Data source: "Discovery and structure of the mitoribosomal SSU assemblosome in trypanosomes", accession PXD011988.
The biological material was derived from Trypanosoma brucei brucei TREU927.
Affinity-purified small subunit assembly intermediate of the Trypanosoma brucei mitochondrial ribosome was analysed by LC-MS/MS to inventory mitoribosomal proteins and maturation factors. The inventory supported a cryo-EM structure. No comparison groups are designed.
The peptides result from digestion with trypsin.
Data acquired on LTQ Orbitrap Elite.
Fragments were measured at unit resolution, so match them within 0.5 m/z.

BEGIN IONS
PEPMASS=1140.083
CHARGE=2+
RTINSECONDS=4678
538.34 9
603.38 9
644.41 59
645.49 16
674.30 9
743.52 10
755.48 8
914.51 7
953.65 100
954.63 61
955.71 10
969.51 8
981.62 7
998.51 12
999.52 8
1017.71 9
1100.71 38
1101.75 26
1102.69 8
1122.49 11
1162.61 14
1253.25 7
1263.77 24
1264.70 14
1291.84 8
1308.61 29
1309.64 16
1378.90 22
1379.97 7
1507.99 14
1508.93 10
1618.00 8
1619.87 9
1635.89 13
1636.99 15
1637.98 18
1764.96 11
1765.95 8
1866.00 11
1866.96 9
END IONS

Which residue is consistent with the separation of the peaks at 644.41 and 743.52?
The gap equals 99.11 and corresponds to valine (V), which has a residue mass of 99.07.

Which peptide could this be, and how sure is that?
QTLATGAEEDYFPLVGAVLER
Probability correct: 99%

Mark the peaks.
953.65 (y9), 954.63 (y9 M+1), 644.41 (y6), 1100.71 (y10), 1308.61 (b12-H2O), 1101.75 (y10 M+1), 1263.77 (y11), 1378.90 (y12), 1637.98 (y14 M+1), 645.49 (y6 M+1), 1636.99 (y14), 1507.99 (y13), 1264.70 (y11 M+1), 1162.61 (b11-NH3), 1635.89 (b15), 998.51 (b10-H2O), 1764.96 (y16), 1866.00 (y17), 743.52 (y7), 1508.93 (y13 M+1), 1619.87 (y14-NH3), 1866.96 (y17 M+1), 1765.95 (y16 M+1), 755.48 (b8-NH3), 1618.00 (b15-H2O), 1379.97 (y12 M+1)

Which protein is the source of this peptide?
Uncharacterized protein (Tb09.160.3220, Q38F80), residues 524 to 544.

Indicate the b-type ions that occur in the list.
b15.

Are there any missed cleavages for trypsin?
Count: 0.